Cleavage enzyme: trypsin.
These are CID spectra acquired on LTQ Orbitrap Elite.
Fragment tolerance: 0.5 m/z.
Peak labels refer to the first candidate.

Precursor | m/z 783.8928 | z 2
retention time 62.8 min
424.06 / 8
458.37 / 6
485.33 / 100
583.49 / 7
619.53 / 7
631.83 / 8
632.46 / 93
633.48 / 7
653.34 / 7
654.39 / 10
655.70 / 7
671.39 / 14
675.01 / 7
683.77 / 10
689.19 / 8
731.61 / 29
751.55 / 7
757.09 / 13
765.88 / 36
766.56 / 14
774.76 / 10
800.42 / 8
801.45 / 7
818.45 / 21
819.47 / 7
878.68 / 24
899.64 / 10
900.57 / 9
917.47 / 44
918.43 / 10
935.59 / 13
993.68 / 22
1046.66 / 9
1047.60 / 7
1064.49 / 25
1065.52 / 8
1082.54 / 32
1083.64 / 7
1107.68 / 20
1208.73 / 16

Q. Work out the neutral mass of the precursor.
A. It comes to 1565.771 Da, via (m/z − 1.00728) × 2.

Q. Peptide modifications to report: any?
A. No modifications to list.

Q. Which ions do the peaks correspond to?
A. 485.33: y4, 632.46: y5, 917.47: b9-18, 1082.54: b10, 731.61: y6, 1064.49: b10-18, 878.68: y7, 993.68: y8, 818.45: b8-18, 1107.68: y9, 1208.73: y10, 671.39: b7-18, 935.59: b9, 1083.64: b10 13C, 655.70: y11^2+, 675.01: y12-18^2+, 633.48: y5 13C

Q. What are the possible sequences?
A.
#1 EAGTTNDFVFPQIK | 99%

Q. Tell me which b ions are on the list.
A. b9 and b10.

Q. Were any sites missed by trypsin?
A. No.

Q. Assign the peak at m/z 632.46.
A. The signal at m/z 632.46 corresponds to y5, namely the last 5 residues (FPQIK), charge 1+.